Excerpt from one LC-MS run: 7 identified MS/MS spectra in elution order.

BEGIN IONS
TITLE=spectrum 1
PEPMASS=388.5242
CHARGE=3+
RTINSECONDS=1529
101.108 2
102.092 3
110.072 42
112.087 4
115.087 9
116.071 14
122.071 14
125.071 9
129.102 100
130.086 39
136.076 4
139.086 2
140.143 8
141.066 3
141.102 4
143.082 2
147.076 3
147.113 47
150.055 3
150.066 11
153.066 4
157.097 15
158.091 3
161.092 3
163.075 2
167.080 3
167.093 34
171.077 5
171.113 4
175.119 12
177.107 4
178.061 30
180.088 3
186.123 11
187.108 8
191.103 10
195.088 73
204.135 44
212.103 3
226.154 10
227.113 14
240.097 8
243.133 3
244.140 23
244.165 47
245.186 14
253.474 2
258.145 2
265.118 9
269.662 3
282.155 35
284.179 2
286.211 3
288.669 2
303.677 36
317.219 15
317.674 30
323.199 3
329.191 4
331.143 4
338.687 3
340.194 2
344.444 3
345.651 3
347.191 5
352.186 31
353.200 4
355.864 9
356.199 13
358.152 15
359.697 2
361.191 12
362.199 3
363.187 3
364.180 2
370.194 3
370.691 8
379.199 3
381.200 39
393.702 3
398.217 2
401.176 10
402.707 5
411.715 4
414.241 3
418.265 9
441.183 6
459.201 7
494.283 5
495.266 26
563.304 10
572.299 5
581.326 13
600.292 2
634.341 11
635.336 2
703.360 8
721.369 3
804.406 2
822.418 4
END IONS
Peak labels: y1 +K 147.113, y2 +P 244.165, b2 +SR 244.140, b3 +H 381.200, b3^2 191.103, b4 +L 494.283, b5^2 +S(ph) 331.143, y1-H2O 129.102, y1-NH3 130.086, y2-H2O 226.154, y6-H3PO4 572.299, b2-NH3 227.113, b3-H2O 363.187, b5-H3PO4 563.304, b5-H3PO4^2 282.155, b6-H3PO4 634.341, b6-H3PO4^2 317.674, b6-NH3^2 358.152, b7-H3PO4 721.369, b7-H3PO4^2 361.191, b7-H2O^2 401.176, b8-H3PO4 822.418, b8-H3PO4^2 411.715, a3 353.200, prec-H3PO4^3 355.864, imm(K) 101.108, imm(H) 110.072, imm(R-NH3) 112.087
Peptide: SRHLS(ph)ASTPK
Estimated probability: 98%

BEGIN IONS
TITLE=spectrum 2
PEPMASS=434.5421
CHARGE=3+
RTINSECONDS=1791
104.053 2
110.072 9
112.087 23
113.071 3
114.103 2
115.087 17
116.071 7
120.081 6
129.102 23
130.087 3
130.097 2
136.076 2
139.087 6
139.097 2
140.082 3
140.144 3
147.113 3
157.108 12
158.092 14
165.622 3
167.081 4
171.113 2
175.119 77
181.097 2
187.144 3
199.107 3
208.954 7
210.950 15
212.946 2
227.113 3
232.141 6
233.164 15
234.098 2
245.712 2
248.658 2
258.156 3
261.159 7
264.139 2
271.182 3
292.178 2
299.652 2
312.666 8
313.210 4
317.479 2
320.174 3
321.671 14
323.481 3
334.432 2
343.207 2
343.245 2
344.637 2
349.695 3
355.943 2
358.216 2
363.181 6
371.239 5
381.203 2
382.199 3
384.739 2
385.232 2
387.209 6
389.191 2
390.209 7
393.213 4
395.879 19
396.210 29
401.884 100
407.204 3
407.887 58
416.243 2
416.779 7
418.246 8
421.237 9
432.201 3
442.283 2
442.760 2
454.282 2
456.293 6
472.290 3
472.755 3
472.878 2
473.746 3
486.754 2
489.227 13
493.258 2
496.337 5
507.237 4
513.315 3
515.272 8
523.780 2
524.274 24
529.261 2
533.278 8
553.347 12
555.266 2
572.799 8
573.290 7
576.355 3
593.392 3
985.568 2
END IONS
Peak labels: y1 +R 175.119, y2 +G 232.141, y3 +M 363.181, b2 +RT 258.156, b3 +L 371.239, b4 +T 472.290, b6^2 +SR 358.216, y1-H2O 157.108, y1-NH3 158.092, y4-H3PO4 432.201, y5-H3PO4 489.227, y9-H3PO4^2 473.746, y10-H3PO4^2 524.274, b4-H2O 454.282, b8-H3PO4^2 421.237, b9-H3PO4^2 486.754, b10-H3PO4^2 515.272, a3 343.245, prec-H3PO4^3 401.884, imm(M) 104.053, imm(R-NH3) 112.087
Peptide: RTLTSRGS(ph)MGR
Estimated probability: 85%
Next best: RTLTS(ph)RGSMGR (prob. 10%)
The fragments leave the site open.

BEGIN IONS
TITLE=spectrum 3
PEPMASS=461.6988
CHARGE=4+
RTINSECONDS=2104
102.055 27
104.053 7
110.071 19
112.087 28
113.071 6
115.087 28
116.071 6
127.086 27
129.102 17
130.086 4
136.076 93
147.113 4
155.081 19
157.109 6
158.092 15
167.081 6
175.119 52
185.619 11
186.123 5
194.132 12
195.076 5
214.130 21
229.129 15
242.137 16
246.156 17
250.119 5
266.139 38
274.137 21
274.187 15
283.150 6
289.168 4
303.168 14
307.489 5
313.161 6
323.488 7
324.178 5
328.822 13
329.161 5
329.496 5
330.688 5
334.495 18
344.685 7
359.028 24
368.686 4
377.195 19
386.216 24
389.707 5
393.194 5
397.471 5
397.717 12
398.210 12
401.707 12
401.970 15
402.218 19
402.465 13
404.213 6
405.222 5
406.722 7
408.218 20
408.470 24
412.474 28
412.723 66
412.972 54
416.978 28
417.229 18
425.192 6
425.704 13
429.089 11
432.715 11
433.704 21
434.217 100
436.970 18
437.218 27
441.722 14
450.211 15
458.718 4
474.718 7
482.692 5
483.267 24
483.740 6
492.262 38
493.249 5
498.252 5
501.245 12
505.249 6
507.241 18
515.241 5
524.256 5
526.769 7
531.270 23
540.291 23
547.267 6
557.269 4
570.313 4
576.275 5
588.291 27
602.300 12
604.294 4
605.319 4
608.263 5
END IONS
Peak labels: y1 +R 175.119, y2 +A 246.156, y3 +M 377.195, y4 +G 434.217, y5 +P 531.270, y5^2 266.139, y6 +G 588.291, b2 +RG 214.130, b8^2 482.692, y1-H2O 157.109, y1-NH3 158.092, y2-NH3 229.129, b3-H3PO4 283.150, b6-H3PO4^2 303.168, b8-H3PO4^2 433.704, b9-H3PO4^2 515.241, b11-H3PO4^2 608.263, imm(E) 102.055, imm(M) 104.053, imm(H) 110.071, imm(R-NH3) 112.087, imm(Y) 136.076
Peptide: RGS(ph)KGHM(ox)NYEGPGMAR
Estimated probability: 99%

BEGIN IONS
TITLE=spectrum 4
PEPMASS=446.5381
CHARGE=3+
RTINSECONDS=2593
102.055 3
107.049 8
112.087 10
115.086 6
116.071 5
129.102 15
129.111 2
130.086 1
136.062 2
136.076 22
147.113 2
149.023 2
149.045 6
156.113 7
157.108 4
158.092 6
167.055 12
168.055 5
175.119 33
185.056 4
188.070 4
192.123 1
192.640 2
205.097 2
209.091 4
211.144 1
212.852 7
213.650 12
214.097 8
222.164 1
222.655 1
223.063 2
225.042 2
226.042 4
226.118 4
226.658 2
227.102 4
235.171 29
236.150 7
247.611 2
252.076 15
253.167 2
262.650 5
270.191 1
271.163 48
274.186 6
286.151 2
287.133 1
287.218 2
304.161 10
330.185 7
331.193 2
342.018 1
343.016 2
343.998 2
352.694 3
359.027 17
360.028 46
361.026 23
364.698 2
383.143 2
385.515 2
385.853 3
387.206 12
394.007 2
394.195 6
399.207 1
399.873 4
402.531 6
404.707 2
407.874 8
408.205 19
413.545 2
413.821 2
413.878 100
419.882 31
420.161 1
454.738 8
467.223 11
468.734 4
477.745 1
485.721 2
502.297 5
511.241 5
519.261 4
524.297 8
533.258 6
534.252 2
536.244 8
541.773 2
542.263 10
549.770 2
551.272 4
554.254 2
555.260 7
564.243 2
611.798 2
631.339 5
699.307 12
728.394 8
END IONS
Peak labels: y1 +R 175.119, y2 +E 304.161, y3 +Y 467.223, b2 +LR 270.191, b3^2 +R 213.650, b4^2 +D 271.163, b5^2 +Y 352.694, y1-H2O 157.108, y1-NH3 158.092, y2-H2O 286.151, y2-NH3 287.133, y4-H3PO4 536.244, y5-H3PO4 699.307, y7-H3PO4^2 485.721, b2-NH3 253.167, b4-NH3 524.297, b4-NH3^2 262.650, b6-H3PO4^2 387.206, b7-H3PO4^2 468.734, b8-H3PO4^2 533.258, prec-H3PO4^3 413.878, imm(E) 102.055, imm(R-NH3) 112.087, imm(Y) 136.076
Peptide: LRRDYS(ph)YER
Estimated probability: 99%

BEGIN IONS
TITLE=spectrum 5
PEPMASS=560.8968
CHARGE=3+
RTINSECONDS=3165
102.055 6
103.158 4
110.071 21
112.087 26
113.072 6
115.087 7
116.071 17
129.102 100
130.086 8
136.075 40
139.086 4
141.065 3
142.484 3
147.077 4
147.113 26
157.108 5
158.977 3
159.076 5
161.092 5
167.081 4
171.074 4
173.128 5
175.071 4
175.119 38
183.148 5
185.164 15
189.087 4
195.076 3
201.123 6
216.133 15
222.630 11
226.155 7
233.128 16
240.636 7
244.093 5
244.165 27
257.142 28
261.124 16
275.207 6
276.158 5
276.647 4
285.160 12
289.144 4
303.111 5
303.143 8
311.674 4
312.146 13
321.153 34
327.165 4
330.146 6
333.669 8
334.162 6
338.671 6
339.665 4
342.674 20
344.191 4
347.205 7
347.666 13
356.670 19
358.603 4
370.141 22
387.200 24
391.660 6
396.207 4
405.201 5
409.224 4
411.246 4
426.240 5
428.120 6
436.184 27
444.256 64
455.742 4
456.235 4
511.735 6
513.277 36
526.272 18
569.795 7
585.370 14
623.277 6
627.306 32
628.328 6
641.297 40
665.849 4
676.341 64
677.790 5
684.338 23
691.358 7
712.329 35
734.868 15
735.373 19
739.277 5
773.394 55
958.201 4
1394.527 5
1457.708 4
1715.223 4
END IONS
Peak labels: y1 +R 175.119, y3 +TA 347.205, y4 +P 444.256, y4^2 222.630, y7^2 +PYS(ph) 436.184, b6 739.277, b6^2 370.141, y1-H2O 157.108, y4-H2O 426.240, y5-H3PO4 513.277, y5-H3PO4^2 257.142, y6-H3PO4 676.341, y6-H3PO4^2 338.671, y7-H3PO4 773.394, y7-H3PO4^2 387.200, b4-H3PO4 411.246, b5-H3PO4 526.272, b6-H3PO4 641.297, b6-H3PO4^2 321.153, b7-H3PO4 712.329, b7-H3PO4^2 356.670, b8-H3PO4^2 405.201, int(PY-CO) 233.128, int(PY) 261.124, int(PYS(ph)) 428.120, imm(R-NH3) 112.087, imm(Y) 136.075
Peptide: RKGS(ph)DDAPYS(ph)PTAR
Estimated probability: 99%

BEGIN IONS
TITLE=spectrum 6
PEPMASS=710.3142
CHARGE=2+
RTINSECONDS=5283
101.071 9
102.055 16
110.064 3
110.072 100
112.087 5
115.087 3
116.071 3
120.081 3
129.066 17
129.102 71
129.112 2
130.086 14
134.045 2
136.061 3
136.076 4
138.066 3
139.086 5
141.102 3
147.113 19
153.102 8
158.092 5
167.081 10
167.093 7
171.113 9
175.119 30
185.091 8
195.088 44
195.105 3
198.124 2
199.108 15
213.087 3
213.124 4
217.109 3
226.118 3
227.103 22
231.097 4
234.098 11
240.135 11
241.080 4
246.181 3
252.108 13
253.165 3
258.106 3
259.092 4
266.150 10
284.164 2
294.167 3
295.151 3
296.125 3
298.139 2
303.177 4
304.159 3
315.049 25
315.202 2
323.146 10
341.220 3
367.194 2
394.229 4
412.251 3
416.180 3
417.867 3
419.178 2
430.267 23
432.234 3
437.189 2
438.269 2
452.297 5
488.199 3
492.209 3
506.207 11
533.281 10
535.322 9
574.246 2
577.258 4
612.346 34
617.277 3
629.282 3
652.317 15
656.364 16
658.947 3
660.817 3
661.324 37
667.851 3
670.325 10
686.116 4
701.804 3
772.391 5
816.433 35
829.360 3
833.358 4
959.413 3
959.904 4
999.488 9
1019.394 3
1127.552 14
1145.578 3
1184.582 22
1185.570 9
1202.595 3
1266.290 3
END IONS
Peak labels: y1 +R 175.119, y3 +WA 432.234, y4 +T 533.281, y7 +PSV 816.433, b2 +HG 195.088, b3 +G 252.108, b4 +A 323.146, b6 +GG 437.189, y1-NH3 158.092, y12-H3PO4 1127.552, y13-H3PO4 1184.582, b3-H2O 234.098, b6-H2O 419.178, b7-H3PO4 506.207, a2 167.093, a4 295.151, prec-H3PO4^2 661.324, imm(H) 110.072, imm(R-NH3) 112.087, imm(R) 129.112
Peptide: HGGAGGS(ph)PSVTWAR
Estimated probability: 99%

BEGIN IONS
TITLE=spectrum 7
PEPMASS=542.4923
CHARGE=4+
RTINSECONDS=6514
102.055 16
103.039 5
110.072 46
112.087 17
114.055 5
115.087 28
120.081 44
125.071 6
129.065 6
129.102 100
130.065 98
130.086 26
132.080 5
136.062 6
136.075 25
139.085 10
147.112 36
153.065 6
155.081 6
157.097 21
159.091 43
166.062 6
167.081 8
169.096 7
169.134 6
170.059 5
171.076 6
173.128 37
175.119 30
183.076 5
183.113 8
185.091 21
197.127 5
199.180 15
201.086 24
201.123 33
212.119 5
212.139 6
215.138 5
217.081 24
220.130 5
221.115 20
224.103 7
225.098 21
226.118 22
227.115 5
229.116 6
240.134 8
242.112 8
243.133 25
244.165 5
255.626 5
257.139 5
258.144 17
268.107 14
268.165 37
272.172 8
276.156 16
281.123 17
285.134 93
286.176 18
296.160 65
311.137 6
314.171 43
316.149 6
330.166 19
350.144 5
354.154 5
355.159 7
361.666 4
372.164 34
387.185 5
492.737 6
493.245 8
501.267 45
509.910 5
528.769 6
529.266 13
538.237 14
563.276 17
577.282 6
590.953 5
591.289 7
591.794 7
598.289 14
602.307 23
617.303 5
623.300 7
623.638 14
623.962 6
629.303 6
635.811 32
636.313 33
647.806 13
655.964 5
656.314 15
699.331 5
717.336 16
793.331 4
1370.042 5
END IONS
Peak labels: y1 +K 147.112, y2 +E 276.156, y4 +PQ 501.267, y5 +T 602.307, y6 +D 717.336, y9^2 +PNK 528.769, b2 +FH 285.134, b3 +S 372.164, y1-H2O 129.102, y1-NH3 130.086, y2-H2O 258.144, y3-NH3 387.185, y6-H2O 699.331, y10-H3PO4^2 563.276, y11-H3PO4^2 656.314, b3-H2O 354.154, a2 257.139, prec-NH3^4 538.237, int(PQE) 355.159, imm(E) 102.055, imm(H) 110.072, imm(F) 120.081, imm(W) 159.091
Peptide: FHSPSTTWS(ph)PNKDTPQEK
Estimated probability: 98%

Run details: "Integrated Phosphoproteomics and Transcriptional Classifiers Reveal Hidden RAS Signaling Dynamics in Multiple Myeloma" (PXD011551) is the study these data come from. The sample is from Homo sapiens. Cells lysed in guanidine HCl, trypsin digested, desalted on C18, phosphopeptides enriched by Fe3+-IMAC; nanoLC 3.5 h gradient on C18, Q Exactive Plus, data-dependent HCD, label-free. The sample: health: multiple myeloma; strain: AMO-1; extract: phosphopeptide enrichment (Fe3+-IMAC). Protease: trypsin. Fragment spectra were generated by HCD and measured on Q Exactive Plus.